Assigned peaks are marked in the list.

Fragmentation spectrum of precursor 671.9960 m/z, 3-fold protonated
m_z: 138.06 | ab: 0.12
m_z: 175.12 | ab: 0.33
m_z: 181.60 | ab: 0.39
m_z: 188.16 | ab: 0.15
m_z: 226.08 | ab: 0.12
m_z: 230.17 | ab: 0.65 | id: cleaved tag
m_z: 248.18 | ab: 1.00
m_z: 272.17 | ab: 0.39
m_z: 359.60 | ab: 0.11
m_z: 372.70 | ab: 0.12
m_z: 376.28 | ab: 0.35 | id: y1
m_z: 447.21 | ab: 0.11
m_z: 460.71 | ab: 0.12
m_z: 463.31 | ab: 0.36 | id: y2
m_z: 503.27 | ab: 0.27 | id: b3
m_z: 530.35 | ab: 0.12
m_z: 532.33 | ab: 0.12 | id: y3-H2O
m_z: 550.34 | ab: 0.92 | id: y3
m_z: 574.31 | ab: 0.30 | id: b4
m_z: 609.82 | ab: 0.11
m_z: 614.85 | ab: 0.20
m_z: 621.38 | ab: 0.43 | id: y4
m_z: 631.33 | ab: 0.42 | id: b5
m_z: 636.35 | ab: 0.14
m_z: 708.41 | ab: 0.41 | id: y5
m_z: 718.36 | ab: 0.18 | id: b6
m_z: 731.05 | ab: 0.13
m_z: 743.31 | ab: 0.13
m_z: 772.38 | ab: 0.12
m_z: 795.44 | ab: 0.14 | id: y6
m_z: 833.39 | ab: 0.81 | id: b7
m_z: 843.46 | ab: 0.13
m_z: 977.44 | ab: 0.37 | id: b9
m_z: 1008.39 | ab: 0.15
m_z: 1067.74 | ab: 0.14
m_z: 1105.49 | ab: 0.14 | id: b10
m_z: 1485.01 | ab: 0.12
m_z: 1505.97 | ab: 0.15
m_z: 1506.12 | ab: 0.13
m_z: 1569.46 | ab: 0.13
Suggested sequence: (+229.16)-EGSAGSDSGQNSSASSK(+229.16)
Match confidence: 99%
Modifications: a TMT 6/10/11-plex tag on the N-terminus and a TMT 6/10/11-plex tag on K17 | Formula: C73[13C]8H134N22[15N]2O35 | Theoretical neutral mass: 2012.9653 Da | Intensity explained: 55% | Bonds covered: 13 of 16 | Source protein: Intraflagellar transport 88 (Ift88, A0A096MK92) | Precursor neutral mass: 2012.966 Da | Order taken from the database: E1-S3, S8-G9

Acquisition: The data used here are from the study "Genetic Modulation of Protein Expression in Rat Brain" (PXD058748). The sample derives from Rattus norvegicus. Conditions of this sample: material: whole brain. The digest was prepared with trypsin. Instrument used: Orbitrap Fusion. Fragmentation used: HCD.